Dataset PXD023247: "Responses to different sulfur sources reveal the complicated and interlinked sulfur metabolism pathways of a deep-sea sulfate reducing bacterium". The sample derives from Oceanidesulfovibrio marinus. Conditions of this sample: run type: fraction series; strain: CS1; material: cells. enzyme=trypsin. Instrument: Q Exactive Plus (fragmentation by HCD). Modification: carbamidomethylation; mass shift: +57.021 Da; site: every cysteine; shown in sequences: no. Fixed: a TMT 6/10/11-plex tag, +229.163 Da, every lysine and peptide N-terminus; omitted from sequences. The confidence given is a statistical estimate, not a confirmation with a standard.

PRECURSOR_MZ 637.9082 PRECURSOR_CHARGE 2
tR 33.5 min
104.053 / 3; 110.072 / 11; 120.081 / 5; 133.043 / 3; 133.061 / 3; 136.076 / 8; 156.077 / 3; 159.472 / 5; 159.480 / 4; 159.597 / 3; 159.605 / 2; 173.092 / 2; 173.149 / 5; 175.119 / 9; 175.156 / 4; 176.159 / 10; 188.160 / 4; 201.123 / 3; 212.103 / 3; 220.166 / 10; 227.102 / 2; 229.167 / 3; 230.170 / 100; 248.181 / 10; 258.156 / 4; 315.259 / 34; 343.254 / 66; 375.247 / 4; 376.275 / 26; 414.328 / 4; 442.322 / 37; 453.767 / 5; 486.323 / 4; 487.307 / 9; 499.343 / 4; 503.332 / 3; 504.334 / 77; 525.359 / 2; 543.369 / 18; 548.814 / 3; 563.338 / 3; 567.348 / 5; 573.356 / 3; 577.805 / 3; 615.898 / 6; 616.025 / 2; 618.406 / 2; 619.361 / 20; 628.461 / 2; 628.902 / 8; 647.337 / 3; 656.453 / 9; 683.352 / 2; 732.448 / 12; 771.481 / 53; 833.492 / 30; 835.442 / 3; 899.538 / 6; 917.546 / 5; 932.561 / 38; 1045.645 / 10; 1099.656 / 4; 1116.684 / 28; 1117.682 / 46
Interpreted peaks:
internal VT	201.123
tag ion	230.170
a1	315.259
b1	343.254
y1	376.275
a2	414.328
b2	442.322
y2-H2O	486.323
y2-NH3	487.307
y2	504.334
b3-H2O	525.359
b3	543.369
y3	619.361
a4	628.461
prec-H2O++	628.902
b4	656.453
y4	732.448
b5	771.481
y5	833.492
b6	899.538
y6	932.561
Suggested sequence: IVTLDQK (firm, 99%)
Share of listed intensity explained: 68%; Source protein: Glycerol kinase (glpK, A0A6P1ZDV8); Precursor neutral mass: 1273.802 Da; Residues whose order the peaks leave open: none